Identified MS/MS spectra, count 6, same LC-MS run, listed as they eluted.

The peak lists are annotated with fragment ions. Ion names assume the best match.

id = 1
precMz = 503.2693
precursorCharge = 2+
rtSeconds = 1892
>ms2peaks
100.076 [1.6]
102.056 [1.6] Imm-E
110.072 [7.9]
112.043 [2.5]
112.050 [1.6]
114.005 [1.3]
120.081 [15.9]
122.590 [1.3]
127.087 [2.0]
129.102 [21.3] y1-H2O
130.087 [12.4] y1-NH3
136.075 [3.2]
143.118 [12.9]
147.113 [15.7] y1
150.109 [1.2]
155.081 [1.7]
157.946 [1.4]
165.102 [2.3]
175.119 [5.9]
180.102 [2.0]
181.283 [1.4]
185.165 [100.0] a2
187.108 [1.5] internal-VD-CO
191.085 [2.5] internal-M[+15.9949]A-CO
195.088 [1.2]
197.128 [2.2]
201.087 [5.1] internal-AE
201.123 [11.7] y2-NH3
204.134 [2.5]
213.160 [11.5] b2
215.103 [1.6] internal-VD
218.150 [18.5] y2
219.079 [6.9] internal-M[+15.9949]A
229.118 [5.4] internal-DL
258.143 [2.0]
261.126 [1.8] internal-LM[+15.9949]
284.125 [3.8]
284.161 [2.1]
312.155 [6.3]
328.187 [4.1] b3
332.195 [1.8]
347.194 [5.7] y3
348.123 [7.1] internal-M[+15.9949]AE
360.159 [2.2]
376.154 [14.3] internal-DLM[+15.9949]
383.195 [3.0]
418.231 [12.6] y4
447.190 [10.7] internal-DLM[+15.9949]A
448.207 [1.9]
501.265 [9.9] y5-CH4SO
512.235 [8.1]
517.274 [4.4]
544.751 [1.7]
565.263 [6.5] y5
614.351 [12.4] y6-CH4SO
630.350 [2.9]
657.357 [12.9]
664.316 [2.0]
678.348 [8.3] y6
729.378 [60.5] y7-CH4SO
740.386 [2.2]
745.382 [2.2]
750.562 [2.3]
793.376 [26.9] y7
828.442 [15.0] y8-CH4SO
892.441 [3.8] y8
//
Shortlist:
1. LVDLM[+15.9949]AEAK - confident
Order not shown by the fragments: none

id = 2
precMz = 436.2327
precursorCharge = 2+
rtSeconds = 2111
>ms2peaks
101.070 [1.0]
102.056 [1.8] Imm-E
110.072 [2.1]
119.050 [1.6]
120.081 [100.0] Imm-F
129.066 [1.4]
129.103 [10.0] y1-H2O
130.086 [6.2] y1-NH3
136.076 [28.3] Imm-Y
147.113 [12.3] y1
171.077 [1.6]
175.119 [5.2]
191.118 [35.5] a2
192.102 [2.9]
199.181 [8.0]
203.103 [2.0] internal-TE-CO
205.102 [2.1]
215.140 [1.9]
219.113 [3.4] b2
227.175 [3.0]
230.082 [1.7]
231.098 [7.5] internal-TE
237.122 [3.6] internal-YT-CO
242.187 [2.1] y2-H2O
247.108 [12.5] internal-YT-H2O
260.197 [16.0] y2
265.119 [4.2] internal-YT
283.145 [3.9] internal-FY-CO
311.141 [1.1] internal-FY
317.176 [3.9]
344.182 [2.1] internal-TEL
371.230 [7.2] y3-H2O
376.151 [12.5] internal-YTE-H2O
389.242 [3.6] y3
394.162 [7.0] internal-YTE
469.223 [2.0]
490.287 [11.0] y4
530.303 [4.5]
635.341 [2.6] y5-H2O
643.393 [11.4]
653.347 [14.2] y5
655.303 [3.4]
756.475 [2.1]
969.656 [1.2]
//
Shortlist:
1. AFYTELK - confident
Order not shown by the fragments: A1-F2

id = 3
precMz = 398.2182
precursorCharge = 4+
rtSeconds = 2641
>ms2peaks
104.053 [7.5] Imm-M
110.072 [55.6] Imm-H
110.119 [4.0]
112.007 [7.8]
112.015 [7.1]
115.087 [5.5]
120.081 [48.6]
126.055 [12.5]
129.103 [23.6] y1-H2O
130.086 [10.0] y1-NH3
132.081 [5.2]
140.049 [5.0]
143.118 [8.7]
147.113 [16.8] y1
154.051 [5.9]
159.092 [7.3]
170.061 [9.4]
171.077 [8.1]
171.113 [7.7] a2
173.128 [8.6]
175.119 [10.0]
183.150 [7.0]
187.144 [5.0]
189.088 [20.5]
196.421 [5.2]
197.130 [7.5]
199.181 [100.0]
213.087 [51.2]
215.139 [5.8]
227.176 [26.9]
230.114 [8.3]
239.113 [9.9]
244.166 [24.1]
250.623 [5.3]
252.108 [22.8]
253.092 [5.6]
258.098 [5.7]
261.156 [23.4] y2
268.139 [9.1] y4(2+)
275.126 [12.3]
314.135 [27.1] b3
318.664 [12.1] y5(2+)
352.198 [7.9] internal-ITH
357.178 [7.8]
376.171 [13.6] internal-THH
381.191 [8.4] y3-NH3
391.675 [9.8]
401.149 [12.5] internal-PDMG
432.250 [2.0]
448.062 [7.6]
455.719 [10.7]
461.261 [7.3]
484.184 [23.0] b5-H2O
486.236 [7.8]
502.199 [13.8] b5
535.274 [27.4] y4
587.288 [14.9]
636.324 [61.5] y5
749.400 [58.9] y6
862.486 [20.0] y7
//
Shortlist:
1. TPDMGILIITHHNK - confident
Order not shown by the fragments: T1-D3, M4-G5

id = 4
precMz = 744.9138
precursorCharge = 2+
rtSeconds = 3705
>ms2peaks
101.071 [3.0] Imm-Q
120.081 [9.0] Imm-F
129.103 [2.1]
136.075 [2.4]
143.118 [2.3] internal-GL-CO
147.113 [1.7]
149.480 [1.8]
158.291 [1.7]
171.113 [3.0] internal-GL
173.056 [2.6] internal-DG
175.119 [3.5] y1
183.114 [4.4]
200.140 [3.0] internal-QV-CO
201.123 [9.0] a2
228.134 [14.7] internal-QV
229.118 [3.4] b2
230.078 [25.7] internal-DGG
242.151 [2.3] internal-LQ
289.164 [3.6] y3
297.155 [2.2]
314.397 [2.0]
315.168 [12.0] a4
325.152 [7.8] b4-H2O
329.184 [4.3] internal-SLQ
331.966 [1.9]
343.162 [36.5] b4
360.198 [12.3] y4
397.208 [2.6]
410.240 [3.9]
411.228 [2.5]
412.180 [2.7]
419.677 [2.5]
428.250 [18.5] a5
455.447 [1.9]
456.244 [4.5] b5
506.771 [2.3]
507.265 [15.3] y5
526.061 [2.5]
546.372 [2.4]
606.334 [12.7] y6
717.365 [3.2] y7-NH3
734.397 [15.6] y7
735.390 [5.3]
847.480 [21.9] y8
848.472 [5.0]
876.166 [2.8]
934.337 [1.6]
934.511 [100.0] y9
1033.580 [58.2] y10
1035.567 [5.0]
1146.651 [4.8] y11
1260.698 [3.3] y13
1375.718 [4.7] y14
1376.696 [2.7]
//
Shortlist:
1. LDGGLVSLQVFAGGR - confident
Order not shown by the fragments: none

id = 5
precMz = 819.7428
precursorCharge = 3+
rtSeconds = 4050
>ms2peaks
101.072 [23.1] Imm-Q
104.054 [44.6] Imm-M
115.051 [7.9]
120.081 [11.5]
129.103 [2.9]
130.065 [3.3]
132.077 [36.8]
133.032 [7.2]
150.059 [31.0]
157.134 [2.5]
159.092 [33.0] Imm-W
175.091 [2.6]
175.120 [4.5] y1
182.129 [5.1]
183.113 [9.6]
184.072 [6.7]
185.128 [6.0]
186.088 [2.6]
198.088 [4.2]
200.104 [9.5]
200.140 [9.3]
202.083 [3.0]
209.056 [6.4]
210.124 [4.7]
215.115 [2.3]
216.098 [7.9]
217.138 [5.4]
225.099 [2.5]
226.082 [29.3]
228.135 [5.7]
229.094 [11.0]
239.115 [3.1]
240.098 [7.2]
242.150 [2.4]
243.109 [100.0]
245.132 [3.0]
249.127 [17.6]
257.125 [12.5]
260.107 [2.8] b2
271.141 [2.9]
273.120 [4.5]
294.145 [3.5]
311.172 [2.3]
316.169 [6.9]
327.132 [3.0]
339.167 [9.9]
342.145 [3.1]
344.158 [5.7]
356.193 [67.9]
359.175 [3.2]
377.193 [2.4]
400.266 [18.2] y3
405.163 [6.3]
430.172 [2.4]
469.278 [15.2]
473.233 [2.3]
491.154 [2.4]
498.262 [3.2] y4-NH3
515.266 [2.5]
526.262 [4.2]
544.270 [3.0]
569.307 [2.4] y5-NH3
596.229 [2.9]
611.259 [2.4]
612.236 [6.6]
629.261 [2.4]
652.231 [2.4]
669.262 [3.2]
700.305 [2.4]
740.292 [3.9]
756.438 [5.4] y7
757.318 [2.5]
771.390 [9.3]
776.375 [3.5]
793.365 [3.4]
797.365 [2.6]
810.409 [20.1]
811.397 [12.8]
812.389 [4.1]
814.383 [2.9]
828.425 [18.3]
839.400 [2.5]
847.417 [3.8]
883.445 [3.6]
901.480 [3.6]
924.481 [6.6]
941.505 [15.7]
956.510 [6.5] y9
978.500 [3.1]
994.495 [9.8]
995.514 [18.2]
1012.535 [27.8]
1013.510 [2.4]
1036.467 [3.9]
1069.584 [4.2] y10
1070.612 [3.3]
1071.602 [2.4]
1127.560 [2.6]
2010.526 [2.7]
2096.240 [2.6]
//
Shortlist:
1. MQDDITDGVNWLIAEGIADPKR - fairly confident
Order not shown by the fragments: M1-Q2, D3-L12, A14-E15, G16-D19, P20-K21

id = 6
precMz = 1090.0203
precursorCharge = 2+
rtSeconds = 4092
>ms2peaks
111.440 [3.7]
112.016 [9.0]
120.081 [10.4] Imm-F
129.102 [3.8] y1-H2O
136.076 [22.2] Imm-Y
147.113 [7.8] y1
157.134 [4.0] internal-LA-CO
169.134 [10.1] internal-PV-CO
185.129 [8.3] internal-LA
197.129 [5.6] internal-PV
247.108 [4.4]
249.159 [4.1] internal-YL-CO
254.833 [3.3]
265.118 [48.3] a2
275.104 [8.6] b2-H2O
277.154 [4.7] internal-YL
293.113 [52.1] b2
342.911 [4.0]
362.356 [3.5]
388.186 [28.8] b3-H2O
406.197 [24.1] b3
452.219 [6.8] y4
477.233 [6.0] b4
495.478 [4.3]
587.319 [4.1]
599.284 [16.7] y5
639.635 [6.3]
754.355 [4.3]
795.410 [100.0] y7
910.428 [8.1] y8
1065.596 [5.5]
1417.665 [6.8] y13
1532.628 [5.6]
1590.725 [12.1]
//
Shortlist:
1. EYLALGDSGYSLDPVFSSMK - fairly confident
Order not shown by the fragments: E1-Y2, L5-D7, S8-L12, P14-V15, S17-M19

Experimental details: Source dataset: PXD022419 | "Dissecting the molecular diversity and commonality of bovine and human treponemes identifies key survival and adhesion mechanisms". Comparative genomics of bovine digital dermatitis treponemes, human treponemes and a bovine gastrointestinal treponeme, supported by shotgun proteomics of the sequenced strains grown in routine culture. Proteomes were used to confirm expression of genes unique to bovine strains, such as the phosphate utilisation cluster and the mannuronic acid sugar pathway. Conditions of this sample: organism: Treponema pedis; material: cell pellet. Enzyme: trypsin. Data were collected on Q Exactive.